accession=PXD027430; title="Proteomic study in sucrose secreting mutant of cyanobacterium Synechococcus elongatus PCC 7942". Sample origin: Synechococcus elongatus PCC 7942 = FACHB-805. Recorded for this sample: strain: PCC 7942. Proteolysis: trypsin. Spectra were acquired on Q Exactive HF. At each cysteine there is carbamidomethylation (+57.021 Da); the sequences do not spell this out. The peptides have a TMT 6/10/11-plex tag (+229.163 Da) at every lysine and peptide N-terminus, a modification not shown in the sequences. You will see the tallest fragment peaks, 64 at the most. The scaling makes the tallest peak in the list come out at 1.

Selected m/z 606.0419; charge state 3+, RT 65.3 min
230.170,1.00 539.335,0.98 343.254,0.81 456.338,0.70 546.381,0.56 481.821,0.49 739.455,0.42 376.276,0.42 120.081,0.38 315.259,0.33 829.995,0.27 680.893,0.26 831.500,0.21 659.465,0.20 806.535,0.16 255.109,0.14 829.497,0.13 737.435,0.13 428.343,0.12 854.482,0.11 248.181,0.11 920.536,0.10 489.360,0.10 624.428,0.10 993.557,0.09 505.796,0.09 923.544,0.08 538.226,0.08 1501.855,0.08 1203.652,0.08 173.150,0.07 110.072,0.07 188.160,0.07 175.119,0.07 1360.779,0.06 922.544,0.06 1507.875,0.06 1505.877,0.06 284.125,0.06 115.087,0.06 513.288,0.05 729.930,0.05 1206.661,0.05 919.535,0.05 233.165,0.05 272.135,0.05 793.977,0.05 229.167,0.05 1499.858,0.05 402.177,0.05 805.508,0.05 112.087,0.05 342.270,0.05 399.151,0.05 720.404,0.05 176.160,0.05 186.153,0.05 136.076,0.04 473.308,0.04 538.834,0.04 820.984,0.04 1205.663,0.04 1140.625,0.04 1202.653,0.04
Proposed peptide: LLPADDRFIGIK [very strong]
Modified residues: only the fixed ones | Molecular formula: C79[13C]8H144N18[15N]2O21 | Calculated mass: 1815.1024 Da | Share of listed intensity explained: 74% | Bond coverage: 10 of 11 | Order taken from the database: P3-A4
Explained peaks: 112.09 [imm(R-NH3)]; 120.08 [imm(F)]; 230.17 [cleaved tag]; 272.14 [internal DR]; 284.13 [internal PAD]; 315.26 [a(1)+]; 343.25 [b(1)+]; 376.28 [y(1)+]; 399.15 [internal PADD]; 428.34 [a(2)+]; 456.34 [b(2)+]; 473.31 [y(6)-NH3++]; 481.82 [y(6)++]; 489.36 [y(2)+]; 505.80 [b(7)++]; 539.34 [y(7)++]; 546.38 [y(3)+]; 624.43 [b(4)+]; 659.47 [y(4)+]; 680.89 [y(10)++]; 737.44 [y(11)++]; 739.46 [b(5)+]; 806.54 [y(5)+]; 854.48 [b(6)+]; 993.56 [b(7)-NH3+]; 1140.63 [b(8)-NH3+]; 1360.78 [y(10)+]